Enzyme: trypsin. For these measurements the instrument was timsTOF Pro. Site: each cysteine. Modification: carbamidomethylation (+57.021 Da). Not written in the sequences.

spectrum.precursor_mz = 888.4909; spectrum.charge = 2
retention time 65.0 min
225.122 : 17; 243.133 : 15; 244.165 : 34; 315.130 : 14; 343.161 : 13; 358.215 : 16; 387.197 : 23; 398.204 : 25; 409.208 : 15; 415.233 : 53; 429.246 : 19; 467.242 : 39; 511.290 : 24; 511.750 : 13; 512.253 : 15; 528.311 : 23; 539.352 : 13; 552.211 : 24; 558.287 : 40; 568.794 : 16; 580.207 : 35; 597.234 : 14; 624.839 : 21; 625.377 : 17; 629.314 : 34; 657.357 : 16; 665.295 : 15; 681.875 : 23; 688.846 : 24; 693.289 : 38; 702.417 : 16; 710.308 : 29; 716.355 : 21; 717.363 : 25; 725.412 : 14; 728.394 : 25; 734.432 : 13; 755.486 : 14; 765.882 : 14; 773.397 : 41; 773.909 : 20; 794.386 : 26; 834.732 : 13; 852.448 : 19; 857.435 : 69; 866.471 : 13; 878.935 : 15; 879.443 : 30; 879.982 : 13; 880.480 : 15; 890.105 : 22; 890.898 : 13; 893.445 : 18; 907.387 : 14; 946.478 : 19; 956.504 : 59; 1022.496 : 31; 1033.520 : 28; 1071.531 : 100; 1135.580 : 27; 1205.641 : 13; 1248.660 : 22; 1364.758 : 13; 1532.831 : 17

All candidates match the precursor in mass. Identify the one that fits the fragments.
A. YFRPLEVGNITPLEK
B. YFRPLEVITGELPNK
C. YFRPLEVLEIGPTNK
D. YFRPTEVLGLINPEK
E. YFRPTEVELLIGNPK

E, that is, YFRPTEVELLIGNPK. A count of matched b and y ions gives 1 for A, 3 for B, 1 for C, 3 for D and 13 for E.

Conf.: 0.99
Annotation: y2 (244.165) | y3 (358.215) | y4-NH3 (398.204) | y4 (415.233) | b3 (467.242) | y5-NH3 (511.290) | b8++ (511.750) | b8++ iso1 (512.253) | y5 (528.311) | b10++ (624.839) | b6 (794.386) | parent-NH3++ (879.982) | parent-NH3++ iso1 (880.480) | b7 (893.445) | b8 (1022.496) | b9 (1135.580) | b10 (1248.660) | b13 (1532.831)